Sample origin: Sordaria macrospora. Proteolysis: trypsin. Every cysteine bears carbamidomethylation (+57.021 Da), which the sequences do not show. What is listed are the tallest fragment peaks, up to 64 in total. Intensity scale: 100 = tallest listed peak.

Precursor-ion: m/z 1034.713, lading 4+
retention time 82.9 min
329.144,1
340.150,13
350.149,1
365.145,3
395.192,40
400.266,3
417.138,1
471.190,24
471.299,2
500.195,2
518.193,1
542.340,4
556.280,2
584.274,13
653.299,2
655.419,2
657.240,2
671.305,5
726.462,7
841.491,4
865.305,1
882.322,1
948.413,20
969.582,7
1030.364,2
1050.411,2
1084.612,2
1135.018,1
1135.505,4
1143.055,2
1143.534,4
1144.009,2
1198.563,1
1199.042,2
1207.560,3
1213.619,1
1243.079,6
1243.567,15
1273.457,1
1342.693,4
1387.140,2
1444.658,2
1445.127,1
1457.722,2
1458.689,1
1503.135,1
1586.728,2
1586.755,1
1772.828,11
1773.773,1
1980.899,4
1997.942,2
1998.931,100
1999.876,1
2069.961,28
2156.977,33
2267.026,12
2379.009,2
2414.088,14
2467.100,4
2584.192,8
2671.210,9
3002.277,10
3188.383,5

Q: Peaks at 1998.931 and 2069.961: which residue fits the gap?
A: Peak-to-peak difference 71.030; matches alanine (A), residue mass 71.037.

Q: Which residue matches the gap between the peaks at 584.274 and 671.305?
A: The match is serine (S): gap 87.031, residue mass 87.032.

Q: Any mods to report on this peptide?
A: The answer is yes: cyclisation to pyroglutamate on the N-terminus.

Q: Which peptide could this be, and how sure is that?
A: (pyro)-QLDMLSNYWDDTSVAEQSAPEGEEDEEDKDALAAKPR
Assignment confidence: high
Also possible: none close

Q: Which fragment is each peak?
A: 1998.931 = y18; 2156.977 = y20; 2069.961 = y19; 471.190 = b4; 948.413 = b8; 2414.088 = y22; 584.274 = b5; 340.150 = b3; 2267.026 = y21-18; 1772.828 = y16; 2671.210 = y25; 2584.192 = y24; 969.582 = y9; 726.462 = y7; 1243.079 = y23^2+; 671.305 = b6; 3188.383 = y29; 542.340 = y5; 2467.100 = y23-18; 1342.693 = y12; 1980.899 = y18-18; 841.491 = y8; 365.145 = SNY internal; 1207.560 = y22^2+; 400.266 = y3; 1457.722 = y13; 471.299 = y4; 1199.042 = y22-17^2+; 556.280 = a5; 1084.612 = y10; 653.299 = b6-18; 655.419 = y6; 1586.755 = y14; 350.149 = YW internal; 329.144 = AEQ internal; 417.138 = WDD internal